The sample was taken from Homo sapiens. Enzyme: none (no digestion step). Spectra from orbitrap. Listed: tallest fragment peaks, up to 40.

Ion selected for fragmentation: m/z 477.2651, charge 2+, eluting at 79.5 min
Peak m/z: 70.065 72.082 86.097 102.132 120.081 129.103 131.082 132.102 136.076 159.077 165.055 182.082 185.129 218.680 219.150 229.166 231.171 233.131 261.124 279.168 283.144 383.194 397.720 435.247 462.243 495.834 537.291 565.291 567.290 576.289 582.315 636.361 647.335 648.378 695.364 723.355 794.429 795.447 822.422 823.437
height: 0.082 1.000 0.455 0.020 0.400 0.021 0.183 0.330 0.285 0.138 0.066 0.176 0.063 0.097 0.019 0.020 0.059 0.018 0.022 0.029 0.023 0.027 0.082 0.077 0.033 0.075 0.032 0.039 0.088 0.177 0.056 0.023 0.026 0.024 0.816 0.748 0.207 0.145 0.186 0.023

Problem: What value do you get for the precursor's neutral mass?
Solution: Using (m/z − 1.00728) × 2, the mass is 952.516 Da.

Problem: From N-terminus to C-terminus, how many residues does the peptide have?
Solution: It has 8 residues.

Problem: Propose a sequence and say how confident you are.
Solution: SAFRNFVL
Estimated confidence: 0.99

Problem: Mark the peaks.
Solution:
  132.102 y1
  231.171 y2
  648.378 y5
  795.447 y6
  159.077 b2
  462.243 b4
  576.289 b5
  723.355 b6
  822.422 b7
  131.082 a2
  695.364 a6
  794.429 a7
  72.082 imm. V
  86.097 imm. L/I
  120.081 imm. F